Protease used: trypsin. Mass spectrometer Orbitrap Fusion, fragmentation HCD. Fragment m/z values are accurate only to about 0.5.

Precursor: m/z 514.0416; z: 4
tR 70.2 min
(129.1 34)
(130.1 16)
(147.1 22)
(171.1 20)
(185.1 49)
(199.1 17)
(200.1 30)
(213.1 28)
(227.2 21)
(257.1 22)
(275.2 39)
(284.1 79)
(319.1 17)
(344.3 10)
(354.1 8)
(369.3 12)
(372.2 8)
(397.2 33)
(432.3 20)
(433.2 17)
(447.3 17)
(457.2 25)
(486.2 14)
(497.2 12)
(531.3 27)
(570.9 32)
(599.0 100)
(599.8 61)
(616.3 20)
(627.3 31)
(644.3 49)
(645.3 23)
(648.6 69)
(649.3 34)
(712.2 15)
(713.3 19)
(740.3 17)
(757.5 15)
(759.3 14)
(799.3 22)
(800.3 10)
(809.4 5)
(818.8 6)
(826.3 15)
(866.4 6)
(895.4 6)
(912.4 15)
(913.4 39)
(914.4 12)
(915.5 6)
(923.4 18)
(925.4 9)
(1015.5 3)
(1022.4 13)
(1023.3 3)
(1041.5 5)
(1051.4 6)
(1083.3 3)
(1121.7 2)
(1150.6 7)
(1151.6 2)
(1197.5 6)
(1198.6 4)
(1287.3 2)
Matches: {"LVGFNLLVGGGLSIEHGN[+0.9840]KK": "confident"}
Molecular formula: C93H153N25O27
Calculated mass: 2052.1368 Da
Matched intensity: 57%
Neutral mass: 2052.137 Da
Residues whose order the peaks leave open: L1-V2, G3-F4, G11-L12, E15-H16, G17-N18
Interpreted peaks: 147.1 = y1; 275.2 = y2; 447.3 = y4; 713.3 = y6; 826.3 = y7; 913.4 = y8; 1197.5 = y12; 599.0 = y12²⁺; 648.6 = y13²⁺; 818.8 = y16²⁺; 213.1 = b2; 531.3 = b5; 644.3 = b6; 757.5 = b7; 486.2 = b10²⁺; 129.1 = y1-H2O; 257.1 = y2-H2O; 372.2 = y3-H2O; 809.4 = y7-NH3; 895.4 = y8-H2O; 627.3 = b6-NH3; 185.1 = a2; 616.3 = a6; 457.2 = y8²⁺ or b9²⁺; 570.9 = y11²⁺ or b12²⁺; 912.4 = y18-NH3²⁺ or y18-H2O²⁺; 645.3 = b6 iso1; 914.4 = y8 iso1; 1198.6 = y12 iso1